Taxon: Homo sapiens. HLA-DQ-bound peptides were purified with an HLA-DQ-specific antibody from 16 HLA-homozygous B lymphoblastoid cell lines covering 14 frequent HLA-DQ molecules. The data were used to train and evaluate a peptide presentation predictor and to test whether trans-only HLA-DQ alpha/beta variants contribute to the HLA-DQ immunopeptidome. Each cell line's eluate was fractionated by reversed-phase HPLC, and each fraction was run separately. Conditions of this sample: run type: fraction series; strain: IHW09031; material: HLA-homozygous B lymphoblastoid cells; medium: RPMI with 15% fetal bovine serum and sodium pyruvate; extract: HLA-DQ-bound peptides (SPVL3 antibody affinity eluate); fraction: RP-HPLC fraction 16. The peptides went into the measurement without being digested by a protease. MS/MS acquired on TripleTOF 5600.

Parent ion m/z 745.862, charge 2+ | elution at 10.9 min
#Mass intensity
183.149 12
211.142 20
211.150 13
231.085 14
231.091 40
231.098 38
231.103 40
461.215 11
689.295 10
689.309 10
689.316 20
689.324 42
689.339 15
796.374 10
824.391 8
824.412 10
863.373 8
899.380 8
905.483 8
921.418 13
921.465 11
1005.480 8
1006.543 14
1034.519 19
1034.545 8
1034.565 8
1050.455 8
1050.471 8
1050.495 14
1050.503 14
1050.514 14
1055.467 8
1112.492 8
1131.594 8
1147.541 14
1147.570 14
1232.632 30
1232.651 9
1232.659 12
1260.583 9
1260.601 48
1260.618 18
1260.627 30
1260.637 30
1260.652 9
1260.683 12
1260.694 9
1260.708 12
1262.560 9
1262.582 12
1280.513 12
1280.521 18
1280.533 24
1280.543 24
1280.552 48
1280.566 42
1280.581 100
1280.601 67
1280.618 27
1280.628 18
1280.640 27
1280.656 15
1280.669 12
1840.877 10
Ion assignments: {"y2 +PD": 231.10, "y8": 899.38, "y9 +R": 1055.47, "y10 +G": 1112.49, "y12 +PA": 1280.58, "y13++ +P": 689.32, "b2 +LP": 211.14, "b9": 905.48, "b10 +E": 1034.52, "b11 +P": 1131.59, "b12 +E": 1260.62, "y12-H2O": 1262.56, "a2": 183.15, "a10": 1006.54, "a12": 1232.63}
Proposed sequence: LPPAGRPSEEPEPD
Certainty: confident, 99%
Calculated monoisotopic mass: 1489.7049 Da
Share of listed intensity explained: 26%
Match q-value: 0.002
Species: Homo sapiens
Precursor neutral mass: 1489.709 Da